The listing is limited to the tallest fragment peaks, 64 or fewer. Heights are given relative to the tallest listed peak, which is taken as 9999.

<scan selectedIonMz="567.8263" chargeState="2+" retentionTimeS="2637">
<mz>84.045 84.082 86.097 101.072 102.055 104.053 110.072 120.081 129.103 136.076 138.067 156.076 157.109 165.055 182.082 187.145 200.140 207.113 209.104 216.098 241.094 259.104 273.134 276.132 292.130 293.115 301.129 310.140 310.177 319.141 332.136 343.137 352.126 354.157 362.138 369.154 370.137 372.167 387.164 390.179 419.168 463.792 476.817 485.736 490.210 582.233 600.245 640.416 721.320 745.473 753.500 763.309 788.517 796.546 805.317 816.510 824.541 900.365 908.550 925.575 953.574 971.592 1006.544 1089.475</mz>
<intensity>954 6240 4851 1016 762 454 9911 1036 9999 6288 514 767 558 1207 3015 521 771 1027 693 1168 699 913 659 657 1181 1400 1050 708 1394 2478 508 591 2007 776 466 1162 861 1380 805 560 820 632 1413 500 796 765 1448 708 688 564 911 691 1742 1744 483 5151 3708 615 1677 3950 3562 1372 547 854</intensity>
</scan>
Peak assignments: y1 (182.082), y2 (319.141), y3 (390.179), y8 (1006.544), b6 (745.473), b7 (816.510), b8 (953.574), y2-H2O (301.129), y3-H2O (372.167), a7 (788.517), a8 (925.575), K-NH3 immonium (84.082), L/I immonium (86.097), H immonium (110.072), F immonium (120.081), Y immonium (136.076)
Shortlist:
- KTLRFVAHY: 99%
Formula: C54H83N15O12 | Explained intensity: 49% | Cleavages seen: 4 of 8 | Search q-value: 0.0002 | Protein match: Cytoplasmic dynein 2 light intermediate chain 1 (DYNC2LI1, Q8TCX1) | Location: 204-212 | Observed mass: 1133.638 Da

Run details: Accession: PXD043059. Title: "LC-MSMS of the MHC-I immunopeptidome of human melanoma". This sample is of Homo sapiens origin. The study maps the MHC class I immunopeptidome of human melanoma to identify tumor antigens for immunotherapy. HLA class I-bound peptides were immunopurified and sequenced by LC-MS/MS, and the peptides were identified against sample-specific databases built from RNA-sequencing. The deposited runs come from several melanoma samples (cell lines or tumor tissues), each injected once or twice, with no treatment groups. Experimental condition: extract: MHC class I immunoprecipitated peptides. Proteolytic digestion was not part of the sample preparation. MS used: orbitrap.